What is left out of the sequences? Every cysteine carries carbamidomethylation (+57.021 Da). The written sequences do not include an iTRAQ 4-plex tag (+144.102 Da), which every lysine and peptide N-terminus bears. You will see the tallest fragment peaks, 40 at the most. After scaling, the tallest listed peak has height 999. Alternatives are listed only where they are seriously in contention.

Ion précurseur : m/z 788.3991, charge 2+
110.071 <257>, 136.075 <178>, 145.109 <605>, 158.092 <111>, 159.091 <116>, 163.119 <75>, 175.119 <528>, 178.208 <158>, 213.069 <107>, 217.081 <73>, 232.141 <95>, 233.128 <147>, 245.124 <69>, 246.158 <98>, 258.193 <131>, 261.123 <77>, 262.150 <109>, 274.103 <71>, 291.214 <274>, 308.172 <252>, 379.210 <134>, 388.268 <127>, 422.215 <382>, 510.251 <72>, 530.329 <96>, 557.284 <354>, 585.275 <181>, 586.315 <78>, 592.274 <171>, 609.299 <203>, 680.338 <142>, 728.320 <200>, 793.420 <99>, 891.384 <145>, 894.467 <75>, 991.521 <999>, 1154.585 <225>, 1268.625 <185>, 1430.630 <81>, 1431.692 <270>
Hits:
1. YNYPTLAPYSSR (confidence 0.99)
PTMs: only the fixed ones
Elemental formula: C70[13C]3H106N17[15N]O21
Calculated monoisotopic mass: 1574.7851 Da
Backbone bonds with an ion: 9 of 11
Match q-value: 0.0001
From protein: Tektin-3 (Tekt3, Q6X6Z7)
Taxon: Mus musculus
Neutral mass: 1574.784 Da
Residues whose order the peaks leave open: P8-S10
Peak labels:
m/z 136.08: imm. Y
m/z 145.11: intact tag
m/z 158.09: y1-17
m/z 175.12: y1
m/z 233.13: internal YP-28
m/z 245.12: y2-17
m/z 261.12: internal YP
m/z 262.15: y2
m/z 308.17: b1
m/z 422.22: b2
m/z 557.28: a3
m/z 585.28: b3
m/z 592.27: y5-17
m/z 609.30: y5
m/z 680.34: y6
m/z 793.42: y7
m/z 894.47: y8
m/z 991.52: y9
m/z 1154.59: y10
m/z 1268.63: y11

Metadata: The analysed material came from Mus musculus. Experimental condition: material: sperm; itraq mix: Cmtm4 knockout and wild type. The digesting enzyme was trypsin. Acquisition instrument: Q Exactive.